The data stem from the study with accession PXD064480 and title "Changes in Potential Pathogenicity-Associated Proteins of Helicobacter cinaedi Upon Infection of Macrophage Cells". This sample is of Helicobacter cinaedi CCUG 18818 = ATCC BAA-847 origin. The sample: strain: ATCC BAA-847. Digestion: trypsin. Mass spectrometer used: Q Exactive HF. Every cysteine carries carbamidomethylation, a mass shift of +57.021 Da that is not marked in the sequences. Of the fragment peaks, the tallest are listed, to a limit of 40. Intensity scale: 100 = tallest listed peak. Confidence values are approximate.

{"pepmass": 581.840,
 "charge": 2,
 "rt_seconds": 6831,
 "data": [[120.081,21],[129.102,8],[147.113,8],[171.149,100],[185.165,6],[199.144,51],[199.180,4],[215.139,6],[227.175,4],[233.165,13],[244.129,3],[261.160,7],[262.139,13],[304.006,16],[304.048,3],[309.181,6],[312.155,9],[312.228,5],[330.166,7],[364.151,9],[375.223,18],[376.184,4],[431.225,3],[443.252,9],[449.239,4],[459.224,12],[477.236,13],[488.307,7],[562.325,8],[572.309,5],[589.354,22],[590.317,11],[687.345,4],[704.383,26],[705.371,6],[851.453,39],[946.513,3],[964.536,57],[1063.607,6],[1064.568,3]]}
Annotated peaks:
y_1 147.11
y_2 262.14
y_3 375.22
y_4 488.31
y_5 589.35
y_6 704.38
y_7 851.45
y_8 964.54
y_9 1063.61
b_2 199.14
b_3 312.23
y_1-H2O 129.10
y_2-H2O 244.13
a_2 171.15
int LL-CO 199.18
int TL 215.14
int LL 227.18
int LF-CO 233.17
int LF 261.16
int DTL-H2O 312.16
int DTL 330.17
int FDT 364.15
int LFD 376.18
int DTLL 443.25
int LFDT 477.24
imm F 120.08
Best candidate: VVLFDTLLDK
Confidence in the match: 99%
Calculated mass: 1161.6645 Da
Intensity explained: 84%
Cleavages seen: 9 of 9
Neutral mass: 1161.665 Da
Residues the ladder does not order: none